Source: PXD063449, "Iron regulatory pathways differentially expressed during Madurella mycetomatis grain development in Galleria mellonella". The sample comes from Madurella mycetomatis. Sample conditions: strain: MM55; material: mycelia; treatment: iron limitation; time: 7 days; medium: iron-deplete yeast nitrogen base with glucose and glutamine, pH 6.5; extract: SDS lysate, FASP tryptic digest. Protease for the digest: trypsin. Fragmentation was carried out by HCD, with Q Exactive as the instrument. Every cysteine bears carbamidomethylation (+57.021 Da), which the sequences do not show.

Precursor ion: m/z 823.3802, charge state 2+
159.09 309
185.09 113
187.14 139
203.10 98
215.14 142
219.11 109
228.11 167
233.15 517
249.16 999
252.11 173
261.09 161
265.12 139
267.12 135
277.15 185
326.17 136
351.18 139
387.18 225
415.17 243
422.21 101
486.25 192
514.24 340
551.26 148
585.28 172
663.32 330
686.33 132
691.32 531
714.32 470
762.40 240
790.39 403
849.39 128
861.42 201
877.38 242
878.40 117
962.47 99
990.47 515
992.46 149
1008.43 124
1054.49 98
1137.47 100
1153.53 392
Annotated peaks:
233.15 → y2 +TL
277.15 → b2 +YI
691.32 → b6
790.39 → b7 +V
861.42 → b8 +A
990.47 → b9 +E
1153.53 → b10 +Y
215.14 → y2-H2O
422.21 → b3-H2O
249.16 → a2
663.32 → a6
762.40 → a7
962.47 → a9
252.11 → int. GGH
261.09 → int. ME
351.18 → int. GGHV
415.17 → int. YGGH
Interpretation: YIYGGHVAEYMETL
Estimated probability: 0.99
Mods: none | Chemical formula: C76H108N16O23S | Monoisotopic mass: 1644.7494 Da | Backbone bonds with an ion: 7 of 13 | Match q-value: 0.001 | Observed mass: 1644.746 Da